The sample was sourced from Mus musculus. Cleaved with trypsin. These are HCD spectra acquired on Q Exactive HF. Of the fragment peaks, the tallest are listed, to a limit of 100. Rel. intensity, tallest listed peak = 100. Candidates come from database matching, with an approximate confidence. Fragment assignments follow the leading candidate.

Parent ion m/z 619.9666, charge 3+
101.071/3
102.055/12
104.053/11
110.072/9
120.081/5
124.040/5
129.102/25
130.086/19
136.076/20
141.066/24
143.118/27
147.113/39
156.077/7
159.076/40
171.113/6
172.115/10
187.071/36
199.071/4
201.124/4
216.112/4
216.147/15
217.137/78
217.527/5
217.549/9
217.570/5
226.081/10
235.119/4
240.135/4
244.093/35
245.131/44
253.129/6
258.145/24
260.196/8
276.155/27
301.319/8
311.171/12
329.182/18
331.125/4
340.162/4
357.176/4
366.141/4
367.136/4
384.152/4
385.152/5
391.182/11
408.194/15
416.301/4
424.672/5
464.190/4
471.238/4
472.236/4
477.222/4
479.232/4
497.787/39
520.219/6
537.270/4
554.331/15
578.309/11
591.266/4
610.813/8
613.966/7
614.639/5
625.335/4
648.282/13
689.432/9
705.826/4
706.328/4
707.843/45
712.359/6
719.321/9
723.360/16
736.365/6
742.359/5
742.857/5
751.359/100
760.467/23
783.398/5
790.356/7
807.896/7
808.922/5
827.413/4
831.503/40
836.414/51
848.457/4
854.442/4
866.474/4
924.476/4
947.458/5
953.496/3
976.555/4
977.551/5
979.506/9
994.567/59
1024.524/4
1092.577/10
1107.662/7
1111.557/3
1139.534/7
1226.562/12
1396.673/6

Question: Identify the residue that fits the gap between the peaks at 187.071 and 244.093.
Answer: The gap is 57.022, which matches glycine (G), residue mass 57.021.

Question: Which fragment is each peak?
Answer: Imm-E 102.055, y1-H2O+ 129.102, y1-NH3+ 130.086, y1+ 147.113, a2+ 159.076, b2+ 187.071, b3-H2O+ 226.081, b3+ 244.093, y2-H2O+ 258.145, y2+ 276.155, a4+ 329.182, b4+ 357.176, y3+ 391.182, y4+ 520.219, y5+ 591.266, precursor-H2O+++ 613.966, y6+ 648.282, y13++ 707.843, y7+ 719.321, y14-H2O++ 742.359, y14-H2O++ isotope 742.857, y14++ 751.359, y8+ 790.356, y15++ 807.896, y16-H2O++ 827.413, y16++ 836.414, y13-H2O+ 1396.673

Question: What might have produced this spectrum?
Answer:
1. GEGISPLREEAAGAEDEK: 99%
Probable co-eluting peptide: MLYAATRATLK (2+, m/z 619.85): b2+ 245.131, y2+ 260.196, b3+ 408.194, b4+ 479.232, y6+ 689.432, y7+ 760.467, y8+ 831.503, b9+ 979.506, y9+ 994.567